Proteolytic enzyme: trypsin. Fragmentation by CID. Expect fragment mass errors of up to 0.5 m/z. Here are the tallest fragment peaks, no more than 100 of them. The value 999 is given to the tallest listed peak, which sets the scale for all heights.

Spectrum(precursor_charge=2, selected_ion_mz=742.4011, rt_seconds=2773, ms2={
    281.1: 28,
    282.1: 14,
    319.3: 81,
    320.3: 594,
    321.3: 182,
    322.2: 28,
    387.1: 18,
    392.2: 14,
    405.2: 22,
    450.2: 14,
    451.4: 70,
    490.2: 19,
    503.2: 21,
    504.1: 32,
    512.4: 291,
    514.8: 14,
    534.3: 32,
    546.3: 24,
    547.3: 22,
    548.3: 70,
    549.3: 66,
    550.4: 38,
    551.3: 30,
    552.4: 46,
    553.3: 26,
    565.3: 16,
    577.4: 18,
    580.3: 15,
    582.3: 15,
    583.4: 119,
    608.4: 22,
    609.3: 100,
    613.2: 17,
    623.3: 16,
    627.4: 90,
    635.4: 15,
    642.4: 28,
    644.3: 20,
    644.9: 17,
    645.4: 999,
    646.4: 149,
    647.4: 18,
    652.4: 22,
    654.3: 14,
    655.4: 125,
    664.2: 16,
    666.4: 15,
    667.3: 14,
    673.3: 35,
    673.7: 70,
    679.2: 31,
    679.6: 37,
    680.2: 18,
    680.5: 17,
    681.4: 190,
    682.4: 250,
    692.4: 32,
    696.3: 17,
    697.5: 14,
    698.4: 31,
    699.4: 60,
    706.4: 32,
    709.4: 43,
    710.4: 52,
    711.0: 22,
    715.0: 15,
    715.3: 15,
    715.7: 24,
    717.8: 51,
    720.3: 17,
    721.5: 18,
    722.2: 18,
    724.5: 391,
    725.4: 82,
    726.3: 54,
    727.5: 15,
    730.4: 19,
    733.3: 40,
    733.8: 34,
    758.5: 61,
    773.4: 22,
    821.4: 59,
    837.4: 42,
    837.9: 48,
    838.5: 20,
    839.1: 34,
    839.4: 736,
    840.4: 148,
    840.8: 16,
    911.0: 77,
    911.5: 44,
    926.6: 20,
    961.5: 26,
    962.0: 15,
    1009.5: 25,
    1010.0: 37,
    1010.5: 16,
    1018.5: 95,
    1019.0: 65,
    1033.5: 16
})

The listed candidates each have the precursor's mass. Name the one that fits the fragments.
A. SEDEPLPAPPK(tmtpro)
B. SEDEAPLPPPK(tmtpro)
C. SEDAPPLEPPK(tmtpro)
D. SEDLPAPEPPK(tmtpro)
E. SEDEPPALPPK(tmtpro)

E, peptide SEDEPPALPPK(tmtpro).

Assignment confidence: 0.99
Peak identities:
451.4 y1 +K(tmtpro)
548.3 y2 +P
645.4 y3 +P
758.5 y4 +L
512.4 y7^2 +PPA
655.4 b6
839.4 b8 +AL
821.4 b8-18
698.4 a7
627.4 y3-18 or a6
646.4 y3 iso1
840.4 b8 iso1